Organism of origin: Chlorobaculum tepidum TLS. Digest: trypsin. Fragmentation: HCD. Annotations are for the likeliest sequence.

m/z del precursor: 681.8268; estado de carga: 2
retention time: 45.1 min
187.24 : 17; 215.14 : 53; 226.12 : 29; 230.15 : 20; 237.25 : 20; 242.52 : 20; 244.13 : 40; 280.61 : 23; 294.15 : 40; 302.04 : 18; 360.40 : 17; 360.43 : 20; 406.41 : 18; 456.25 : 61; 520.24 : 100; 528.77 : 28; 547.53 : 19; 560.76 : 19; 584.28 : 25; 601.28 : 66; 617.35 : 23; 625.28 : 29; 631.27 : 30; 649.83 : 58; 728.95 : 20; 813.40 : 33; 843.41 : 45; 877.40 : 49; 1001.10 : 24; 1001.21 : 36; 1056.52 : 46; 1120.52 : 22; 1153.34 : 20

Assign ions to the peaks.
* 294.15 = y2
* 520.24 = y4
* 877.40 = y7
* 1120.52 = y9
* 560.76 = y9²⁺
* 625.28 = y10²⁺
* 601.28 = b5
* 843.41 = b7
* 230.15 = y2-CH4SO
* 456.25 = y4-CH4SO
* 631.27 = y5-H2O
* 813.40 = y7-CH4SO
* 1056.52 = y9-CH4SO
* 528.77 = y9-CH4SO²⁺
* 215.14 = a2
* 649.83 = precursor-CH4SO²⁺
* 244.13 = int DK

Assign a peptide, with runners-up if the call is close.
IEDKDIEPEM(ox)K
ID confidence: secure, 99%
Alternatives: n/a

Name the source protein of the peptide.
Methionine--tRNA ligase (metG, P59077), residues 561 to 571.

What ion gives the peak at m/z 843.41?
The peak at m/z 843.41 is b7: the first 7 residues (IEDKDIE), charge 1+.